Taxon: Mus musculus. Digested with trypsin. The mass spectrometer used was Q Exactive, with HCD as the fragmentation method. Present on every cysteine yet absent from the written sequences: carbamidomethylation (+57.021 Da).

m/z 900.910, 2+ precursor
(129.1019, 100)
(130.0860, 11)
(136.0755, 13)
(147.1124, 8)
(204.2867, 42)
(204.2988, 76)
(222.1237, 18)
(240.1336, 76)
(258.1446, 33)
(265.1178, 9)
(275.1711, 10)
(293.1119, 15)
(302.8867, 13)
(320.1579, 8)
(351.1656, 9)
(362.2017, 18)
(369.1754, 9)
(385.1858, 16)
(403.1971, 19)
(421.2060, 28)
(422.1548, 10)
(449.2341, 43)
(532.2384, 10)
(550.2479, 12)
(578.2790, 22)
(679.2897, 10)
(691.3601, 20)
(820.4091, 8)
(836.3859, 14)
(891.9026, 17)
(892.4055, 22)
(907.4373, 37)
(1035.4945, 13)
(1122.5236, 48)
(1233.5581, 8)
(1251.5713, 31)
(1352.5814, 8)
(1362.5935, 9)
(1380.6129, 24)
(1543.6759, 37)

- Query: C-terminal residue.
  Lysine, written K.

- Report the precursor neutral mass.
  By the relation M = (m/z − 1.00728) × 2, M is 1799.805 Da.

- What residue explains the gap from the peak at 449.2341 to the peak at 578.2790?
  The step is 129.0449; glutamate (E) has residue mass 129.0426 and matches it.

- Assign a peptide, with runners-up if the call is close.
  Q(deam)KYEESQSELESSQK
Certainty: 99%
Alternatives: none in contention

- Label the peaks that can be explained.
  129.1019 y1-H2O
130.0860 y1-NH3
136.0755 Y immonium
147.1124 y1
240.1336 b2-H2O
258.1446 b2
265.1178 int. YE-CO
275.1711 y2
293.1119 int. YE
362.2017 y3
403.1971 b3-H2O
421.2060 b3
422.1548 int. YEE
449.2341 y4
532.2384 b4-H2O
550.2479 b4
578.2790 y5
679.2897 b5
691.3601 y6
820.4091 y7
836.3859 y14²⁺
891.9026 parent-H2O²⁺
892.4055 parent-NH3²⁺
907.4373 y8
1035.4945 y9
1122.5236 y10
1233.5581 y11-H2O
1251.5713 y11
1352.5814 b11
1362.5935 y12-H2O
1380.6129 y12
1543.6759 y13

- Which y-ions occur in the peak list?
  y1, y2, y3, y4, y5, y6, y7, y8, y9, y10, y11, y12, y13 and y14.

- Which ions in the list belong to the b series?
  b2, b3, b4, b5 and b11.

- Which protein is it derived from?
  Myosin-6 (Myh6, Q02566), residues 1460 to 1474 (shared; other genes: 1).

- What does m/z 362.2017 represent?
  At m/z 362.2017: y3, corresponding to the last 3 residues (SQK), charge 1+.